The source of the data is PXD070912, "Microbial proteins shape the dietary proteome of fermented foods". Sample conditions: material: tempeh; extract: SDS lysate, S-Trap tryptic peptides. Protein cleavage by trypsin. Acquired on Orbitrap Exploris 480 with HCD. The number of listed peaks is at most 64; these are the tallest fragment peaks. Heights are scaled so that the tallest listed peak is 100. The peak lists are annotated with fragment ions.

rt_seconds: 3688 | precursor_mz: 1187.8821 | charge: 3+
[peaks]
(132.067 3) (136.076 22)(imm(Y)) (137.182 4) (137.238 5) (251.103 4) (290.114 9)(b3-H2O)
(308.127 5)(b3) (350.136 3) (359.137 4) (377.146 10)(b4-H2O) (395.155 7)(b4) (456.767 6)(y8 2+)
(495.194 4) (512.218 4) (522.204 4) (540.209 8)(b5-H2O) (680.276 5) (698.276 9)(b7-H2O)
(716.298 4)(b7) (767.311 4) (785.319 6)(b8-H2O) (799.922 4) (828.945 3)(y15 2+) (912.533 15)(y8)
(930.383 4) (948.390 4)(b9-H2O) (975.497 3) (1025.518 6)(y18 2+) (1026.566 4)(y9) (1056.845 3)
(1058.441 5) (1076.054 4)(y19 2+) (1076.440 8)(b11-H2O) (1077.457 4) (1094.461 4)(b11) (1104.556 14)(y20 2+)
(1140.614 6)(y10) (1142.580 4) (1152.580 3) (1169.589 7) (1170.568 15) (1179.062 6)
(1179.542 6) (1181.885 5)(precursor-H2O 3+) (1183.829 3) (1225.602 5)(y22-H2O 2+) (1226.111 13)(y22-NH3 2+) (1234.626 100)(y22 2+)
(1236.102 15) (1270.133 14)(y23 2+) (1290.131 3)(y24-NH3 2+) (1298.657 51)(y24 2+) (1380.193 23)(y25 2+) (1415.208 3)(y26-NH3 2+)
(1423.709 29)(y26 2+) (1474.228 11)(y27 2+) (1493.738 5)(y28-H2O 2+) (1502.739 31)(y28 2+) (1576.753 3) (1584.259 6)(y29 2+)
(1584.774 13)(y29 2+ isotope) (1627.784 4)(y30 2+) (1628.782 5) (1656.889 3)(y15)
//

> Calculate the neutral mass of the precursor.
3560.624 Da = 3 × (m/z − 1.00728).

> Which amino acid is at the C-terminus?
That is lysine (K).

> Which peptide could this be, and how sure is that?
GSYSYGTSYGAPYGTTYETNTSINNPPSRQTVK [very high]

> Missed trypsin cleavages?
1 (after R29).

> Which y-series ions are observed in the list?
y8, y9, y10, y15, y18, y19, y20, y22, y23, y24, y25, y26, y27, y28, y29 and y30.